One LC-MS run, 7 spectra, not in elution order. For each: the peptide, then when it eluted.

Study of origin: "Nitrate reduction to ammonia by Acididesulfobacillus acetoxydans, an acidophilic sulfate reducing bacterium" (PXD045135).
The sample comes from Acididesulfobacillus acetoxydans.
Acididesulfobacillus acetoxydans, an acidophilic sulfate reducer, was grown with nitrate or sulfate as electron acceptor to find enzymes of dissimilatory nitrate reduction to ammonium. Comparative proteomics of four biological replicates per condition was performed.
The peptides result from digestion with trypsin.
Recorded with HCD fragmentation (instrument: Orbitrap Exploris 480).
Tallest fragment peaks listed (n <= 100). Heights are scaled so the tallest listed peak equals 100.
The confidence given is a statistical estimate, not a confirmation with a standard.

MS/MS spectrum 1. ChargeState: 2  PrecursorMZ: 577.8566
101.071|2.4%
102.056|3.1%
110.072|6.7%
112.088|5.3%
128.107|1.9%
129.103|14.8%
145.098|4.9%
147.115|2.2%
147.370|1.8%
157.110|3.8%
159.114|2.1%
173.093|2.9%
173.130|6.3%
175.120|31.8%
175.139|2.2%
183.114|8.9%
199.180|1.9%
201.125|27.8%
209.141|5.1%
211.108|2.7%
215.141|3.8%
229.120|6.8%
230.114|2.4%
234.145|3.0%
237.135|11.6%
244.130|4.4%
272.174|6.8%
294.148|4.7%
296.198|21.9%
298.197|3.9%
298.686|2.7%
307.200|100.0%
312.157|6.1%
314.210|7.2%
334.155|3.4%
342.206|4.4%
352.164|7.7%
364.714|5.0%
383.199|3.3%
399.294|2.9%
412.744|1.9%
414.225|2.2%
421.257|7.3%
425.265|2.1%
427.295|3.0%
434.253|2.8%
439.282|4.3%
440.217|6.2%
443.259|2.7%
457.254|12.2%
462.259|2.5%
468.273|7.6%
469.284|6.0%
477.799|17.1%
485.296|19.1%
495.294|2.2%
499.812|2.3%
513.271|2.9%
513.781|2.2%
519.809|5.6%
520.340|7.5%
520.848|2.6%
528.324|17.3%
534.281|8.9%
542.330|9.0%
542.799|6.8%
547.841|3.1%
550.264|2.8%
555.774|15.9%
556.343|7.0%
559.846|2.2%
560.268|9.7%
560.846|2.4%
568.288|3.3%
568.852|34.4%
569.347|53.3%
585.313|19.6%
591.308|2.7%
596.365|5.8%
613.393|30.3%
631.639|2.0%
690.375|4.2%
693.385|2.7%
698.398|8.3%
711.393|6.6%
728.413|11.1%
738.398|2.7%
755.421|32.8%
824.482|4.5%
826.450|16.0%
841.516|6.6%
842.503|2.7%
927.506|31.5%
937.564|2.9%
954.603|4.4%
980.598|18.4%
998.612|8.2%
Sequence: VTLLDKPGRR
Match confidence: secure, 99%
Peak annotations: 175.120 is y1, 485.296 is y4, 613.393 is y5, 307.200 is y5(2+), 728.413 is y6, 364.714 is y6(2+), 841.516 is y7, 421.257 is y7(2+), 954.603 is y8, 477.799 is y8(2+), 528.324 is y9(2+), 201.125 is b2, 314.210 is b3, 427.295 is b4, 542.330 is b5, 824.482 is b8, 412.744 is b8(2+), 980.598 is b9, 157.110 is y1-H2O, 468.273 is y4-NH3, 596.365 is y5-NH3, 298.686 is y5-NH3(2+), 711.393 is y6-NH3, 937.564 is y8-NH3, 469.284 is y8-NH3(2+), 519.809 is y9-NH3(2+), 183.114 is b2-H2O, 296.198 is b3-H2O, 173.130 is a2, 568.852 is parent-H2O(2+), 569.347 is parent-NH3(2+), 215.141 is int(TL), 229.120 is int(LD), 244.130 is int(DK), 342.206 is int(LLD), 439.282 is int(KPGR), 112.088 is immonium R-NH3
Recorded at 10.2 min

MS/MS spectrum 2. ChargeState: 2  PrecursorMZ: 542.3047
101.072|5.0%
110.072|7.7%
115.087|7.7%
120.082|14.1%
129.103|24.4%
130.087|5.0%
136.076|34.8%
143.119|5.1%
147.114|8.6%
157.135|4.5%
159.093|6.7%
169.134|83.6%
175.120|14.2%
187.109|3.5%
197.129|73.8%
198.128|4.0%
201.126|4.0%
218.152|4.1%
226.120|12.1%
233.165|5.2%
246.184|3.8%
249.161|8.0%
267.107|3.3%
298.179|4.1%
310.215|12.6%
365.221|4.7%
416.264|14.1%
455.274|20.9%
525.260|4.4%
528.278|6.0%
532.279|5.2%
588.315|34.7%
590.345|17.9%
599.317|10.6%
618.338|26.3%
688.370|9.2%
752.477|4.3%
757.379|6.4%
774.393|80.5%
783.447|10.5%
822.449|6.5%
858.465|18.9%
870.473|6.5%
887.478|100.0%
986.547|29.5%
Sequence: PVLWGDQLR
Match confidence: secure, 99%
Peak annotations: 175.120 is y1, 416.264 is y3, 588.315 is y5, 774.393 is y6, 887.478 is y7, 986.547 is y8, 197.129 is b2, 310.215 is b3, 169.134 is a2, 101.072 is immonium Q, 159.093 is immonium W
Recorded at 26.9 min

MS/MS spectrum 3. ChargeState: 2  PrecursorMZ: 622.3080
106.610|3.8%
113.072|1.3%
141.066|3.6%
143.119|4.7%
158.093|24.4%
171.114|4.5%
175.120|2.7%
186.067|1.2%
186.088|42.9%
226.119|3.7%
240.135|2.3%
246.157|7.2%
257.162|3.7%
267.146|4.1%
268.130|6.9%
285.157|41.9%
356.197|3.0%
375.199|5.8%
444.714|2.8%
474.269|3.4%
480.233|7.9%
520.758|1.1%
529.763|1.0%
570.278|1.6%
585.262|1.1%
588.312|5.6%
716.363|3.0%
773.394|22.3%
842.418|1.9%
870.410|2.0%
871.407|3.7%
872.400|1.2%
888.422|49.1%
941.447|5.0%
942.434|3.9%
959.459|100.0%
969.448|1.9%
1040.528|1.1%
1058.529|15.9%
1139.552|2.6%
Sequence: NAVAN[+0.9840]GQNVEAR
Match confidence: secure, 99%
Peak annotations: 175.120 is y1, 246.157 is y2, 375.199 is y3, 474.269 is y4, 588.312 is y5, 773.394 is y7, 888.422 is y8, 444.714 is y8(2+), 959.459 is y9, 480.233 is y9(2+), 1058.529 is y10, 529.763 is y10(2+), 186.088 is b2, 285.157 is b3, 356.197 is b4, 870.410 is y8-H2O, 941.447 is y9-H2O, 942.434 is y9-NH3, 520.758 is y10-H2O(2+), 267.146 is b3-H2O, 268.130 is b3-NH3, 158.093 is a2, 257.162 is a3, 143.119 is int(AV-CO), 171.114 is int(AV)
Recorded at 6.7 min

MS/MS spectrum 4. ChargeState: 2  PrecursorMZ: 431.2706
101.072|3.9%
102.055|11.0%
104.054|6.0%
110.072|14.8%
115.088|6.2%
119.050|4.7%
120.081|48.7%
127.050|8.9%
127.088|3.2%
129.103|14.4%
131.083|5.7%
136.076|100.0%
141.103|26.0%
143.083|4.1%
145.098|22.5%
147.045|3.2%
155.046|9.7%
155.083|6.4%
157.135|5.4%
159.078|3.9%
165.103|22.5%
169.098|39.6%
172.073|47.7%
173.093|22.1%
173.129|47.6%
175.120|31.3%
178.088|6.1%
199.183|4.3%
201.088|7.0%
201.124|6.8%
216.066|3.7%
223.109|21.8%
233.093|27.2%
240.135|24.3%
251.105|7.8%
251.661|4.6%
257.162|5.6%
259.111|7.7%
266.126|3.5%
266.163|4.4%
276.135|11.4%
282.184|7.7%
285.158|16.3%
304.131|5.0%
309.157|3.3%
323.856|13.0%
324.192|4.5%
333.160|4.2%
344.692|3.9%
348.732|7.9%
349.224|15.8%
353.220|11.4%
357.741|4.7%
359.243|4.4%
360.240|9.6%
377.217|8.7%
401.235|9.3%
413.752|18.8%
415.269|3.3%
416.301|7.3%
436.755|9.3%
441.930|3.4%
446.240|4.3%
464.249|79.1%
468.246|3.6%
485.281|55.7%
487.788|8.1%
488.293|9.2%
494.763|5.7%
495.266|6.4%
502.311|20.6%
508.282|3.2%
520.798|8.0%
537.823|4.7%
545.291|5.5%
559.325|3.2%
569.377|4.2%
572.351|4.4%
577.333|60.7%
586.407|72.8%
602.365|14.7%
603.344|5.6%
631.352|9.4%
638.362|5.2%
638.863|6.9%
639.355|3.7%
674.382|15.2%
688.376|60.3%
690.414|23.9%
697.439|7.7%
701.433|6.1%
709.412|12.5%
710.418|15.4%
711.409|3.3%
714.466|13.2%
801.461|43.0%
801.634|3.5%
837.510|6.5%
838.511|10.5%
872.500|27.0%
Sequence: FQGLLKR
Match confidence: secure, 98%
Peak annotations: 175.120 is y1, 416.301 is y3, 586.407 is y5, 714.466 is y6, 357.741 is y6(2+), 276.135 is b2, 333.160 is b3, 446.240 is b4, 559.325 is b5, 569.377 is y5-NH3, 697.439 is y6-NH3, 349.224 is y6-NH3(2+), 259.111 is b2-NH3, 101.072 is immonium Q, 120.081 is immonium F
Recorded at 12.1 min

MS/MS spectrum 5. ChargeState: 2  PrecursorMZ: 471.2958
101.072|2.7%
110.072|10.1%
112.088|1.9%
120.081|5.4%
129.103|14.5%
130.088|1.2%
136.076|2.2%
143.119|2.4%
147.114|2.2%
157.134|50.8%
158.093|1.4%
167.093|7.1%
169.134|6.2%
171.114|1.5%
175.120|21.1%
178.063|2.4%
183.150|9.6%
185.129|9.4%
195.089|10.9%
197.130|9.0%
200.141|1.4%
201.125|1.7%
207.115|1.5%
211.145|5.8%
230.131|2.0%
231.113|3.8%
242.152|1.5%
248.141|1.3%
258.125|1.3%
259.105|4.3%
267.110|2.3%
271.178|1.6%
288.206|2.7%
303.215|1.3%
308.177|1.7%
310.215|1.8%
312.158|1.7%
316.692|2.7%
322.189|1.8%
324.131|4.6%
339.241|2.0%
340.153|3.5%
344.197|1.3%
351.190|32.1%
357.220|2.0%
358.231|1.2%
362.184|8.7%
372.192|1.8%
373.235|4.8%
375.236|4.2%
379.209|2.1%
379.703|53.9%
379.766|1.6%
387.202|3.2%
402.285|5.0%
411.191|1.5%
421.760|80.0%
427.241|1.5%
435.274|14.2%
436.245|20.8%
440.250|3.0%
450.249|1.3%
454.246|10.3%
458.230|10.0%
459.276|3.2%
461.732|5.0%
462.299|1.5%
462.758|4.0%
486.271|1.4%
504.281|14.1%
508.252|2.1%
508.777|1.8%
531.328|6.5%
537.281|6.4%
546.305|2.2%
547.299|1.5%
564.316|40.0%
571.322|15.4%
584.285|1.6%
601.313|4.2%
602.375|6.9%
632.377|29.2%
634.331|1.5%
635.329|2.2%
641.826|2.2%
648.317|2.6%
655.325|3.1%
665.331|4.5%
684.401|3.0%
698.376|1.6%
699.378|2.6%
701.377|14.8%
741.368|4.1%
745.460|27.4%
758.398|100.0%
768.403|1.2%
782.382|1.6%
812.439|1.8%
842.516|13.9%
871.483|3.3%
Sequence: VPLKESIR
Match confidence: secure, 99%
Peak annotations: 175.120 is y1, 288.206 is y2, 375.236 is y3, 504.281 is y4, 632.377 is y5, 316.692 is y5(2+), 745.460 is y6, 373.235 is y6(2+), 842.516 is y7, 421.760 is y7(2+), 197.130 is b2, 310.215 is b3, 158.093 is y1-NH3, 271.178 is y2-NH3, 486.271 is y4-H2O, 308.177 is y5-NH3(2+), 211.145 is b4-NH3(2+), 169.134 is a2, 339.241 is int(PLK), 112.088 is immonium R-NH3
Recorded at 12.6 min

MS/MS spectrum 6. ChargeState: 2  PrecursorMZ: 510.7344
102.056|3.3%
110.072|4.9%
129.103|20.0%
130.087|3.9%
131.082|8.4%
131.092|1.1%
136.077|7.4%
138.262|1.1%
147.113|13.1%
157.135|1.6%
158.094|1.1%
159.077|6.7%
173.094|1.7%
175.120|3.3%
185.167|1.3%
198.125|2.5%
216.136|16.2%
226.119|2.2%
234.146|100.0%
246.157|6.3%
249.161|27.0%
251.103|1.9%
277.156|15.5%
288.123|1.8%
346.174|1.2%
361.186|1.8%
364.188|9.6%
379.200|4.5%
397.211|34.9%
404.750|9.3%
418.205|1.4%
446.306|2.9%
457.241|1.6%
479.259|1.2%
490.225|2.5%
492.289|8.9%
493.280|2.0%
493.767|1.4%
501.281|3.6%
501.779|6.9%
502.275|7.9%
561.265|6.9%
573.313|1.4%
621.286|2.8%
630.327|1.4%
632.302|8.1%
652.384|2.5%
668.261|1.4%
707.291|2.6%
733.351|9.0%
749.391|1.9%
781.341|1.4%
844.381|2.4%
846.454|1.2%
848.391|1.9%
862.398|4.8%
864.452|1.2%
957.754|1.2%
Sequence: SAETAAEDAR
Match confidence: secure, 99%
Peak annotations: 175.120 is y1, 246.157 is y2, 361.186 is y3, 490.225 is y4, 561.265 is y5, 632.302 is y6, 733.351 is y7, 862.398 is y8, 159.077 is b2, 288.123 is b3, 158.094 is y1-NH3, 844.381 is y8-H2O, 131.082 is a2, 102.056 is immonium E
Recorded at 6.1 min

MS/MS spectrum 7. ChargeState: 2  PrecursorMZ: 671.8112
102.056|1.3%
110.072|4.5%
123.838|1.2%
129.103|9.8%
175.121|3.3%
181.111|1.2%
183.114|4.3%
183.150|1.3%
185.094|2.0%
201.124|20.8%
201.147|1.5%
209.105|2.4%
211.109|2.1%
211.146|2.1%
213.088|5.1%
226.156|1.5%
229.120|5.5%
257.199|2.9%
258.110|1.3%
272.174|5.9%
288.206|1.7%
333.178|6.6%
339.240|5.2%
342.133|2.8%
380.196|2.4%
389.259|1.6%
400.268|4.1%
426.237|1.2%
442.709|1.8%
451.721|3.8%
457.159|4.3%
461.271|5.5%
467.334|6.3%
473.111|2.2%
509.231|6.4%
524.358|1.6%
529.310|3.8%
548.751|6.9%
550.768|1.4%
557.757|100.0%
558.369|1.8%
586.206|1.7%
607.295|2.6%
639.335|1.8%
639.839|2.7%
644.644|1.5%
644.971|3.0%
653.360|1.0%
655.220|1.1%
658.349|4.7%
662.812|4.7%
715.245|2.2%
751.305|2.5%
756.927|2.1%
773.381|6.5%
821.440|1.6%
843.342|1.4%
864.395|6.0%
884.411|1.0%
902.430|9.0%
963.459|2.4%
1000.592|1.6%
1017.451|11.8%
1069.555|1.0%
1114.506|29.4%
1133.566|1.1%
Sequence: EVPDEDEEKPR
Match confidence: secure, 99%
Peak annotations: 175.121 is y1, 272.174 is y2, 400.268 is y3, 529.310 is y4, 658.349 is y5, 773.381 is y6, 902.430 is y7, 451.721 is y7(2+), 1017.451 is y8, 509.231 is y8(2+), 1114.506 is y9, 557.757 is y9(2+), 607.295 is y10(2+), 229.120 is b2, 884.411 is y7-H2O, 442.709 is y7-H2O(2+), 548.751 is y9-H2O(2+), 211.109 is b2-H2O, 102.056 is a1, 201.124 is a2, 662.812 is parent-H2O(2+), 185.094 is int(PD-CO), 213.088 is int(PD), 226.156 is int(KP), 342.133 is int(PDE), 457.159 is int(PDED), 586.206 is int(PDEDE), 715.245 is int(PDEDEE)
Recorded at 12.7 min